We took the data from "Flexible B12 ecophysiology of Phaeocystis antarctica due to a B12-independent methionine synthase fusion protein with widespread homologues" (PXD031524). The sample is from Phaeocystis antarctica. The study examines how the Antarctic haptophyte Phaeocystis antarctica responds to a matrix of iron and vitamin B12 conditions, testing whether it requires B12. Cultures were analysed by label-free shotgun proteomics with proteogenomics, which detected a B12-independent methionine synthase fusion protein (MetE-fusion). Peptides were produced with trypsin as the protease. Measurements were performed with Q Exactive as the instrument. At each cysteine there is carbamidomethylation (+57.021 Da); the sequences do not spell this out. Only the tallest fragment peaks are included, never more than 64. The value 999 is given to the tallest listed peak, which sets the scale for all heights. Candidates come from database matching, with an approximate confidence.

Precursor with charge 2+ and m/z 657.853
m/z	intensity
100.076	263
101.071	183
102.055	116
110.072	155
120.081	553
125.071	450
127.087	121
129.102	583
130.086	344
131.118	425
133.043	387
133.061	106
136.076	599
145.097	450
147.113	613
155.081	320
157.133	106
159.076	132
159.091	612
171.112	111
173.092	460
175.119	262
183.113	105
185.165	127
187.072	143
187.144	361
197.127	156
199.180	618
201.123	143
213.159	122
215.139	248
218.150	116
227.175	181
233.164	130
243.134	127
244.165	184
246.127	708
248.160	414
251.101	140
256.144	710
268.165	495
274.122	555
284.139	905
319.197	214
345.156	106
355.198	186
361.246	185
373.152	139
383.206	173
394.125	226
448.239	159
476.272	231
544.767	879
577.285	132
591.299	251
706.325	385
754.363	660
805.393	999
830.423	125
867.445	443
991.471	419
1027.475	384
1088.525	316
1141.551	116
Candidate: LLPWVEEETAK
Assignment confidence: 0.99
Competing matches: nothing close
PTMs: none | Monoisotopic mass: 1313.6867 Da | Share of listed intensity explained: 34% | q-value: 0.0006 | Termini: one end was not made by the enzyme
Matched peaks: 102.055 = imm(E); 129.102 = y1-18; 130.086 = y1-17; 147.113 = y1; 159.091 = imm(W); 199.180 = a2; 201.123 = y2-17; 218.150 = y2; 227.175 = b2; 319.197 = y3; 345.156 = y6-17^2; 383.206 = internal-PWV; 448.239 = y4; 544.767 = y9^2; 577.285 = y5; 706.325 = y6; 805.393 = y7; 991.471 = y8; 1088.525 = y9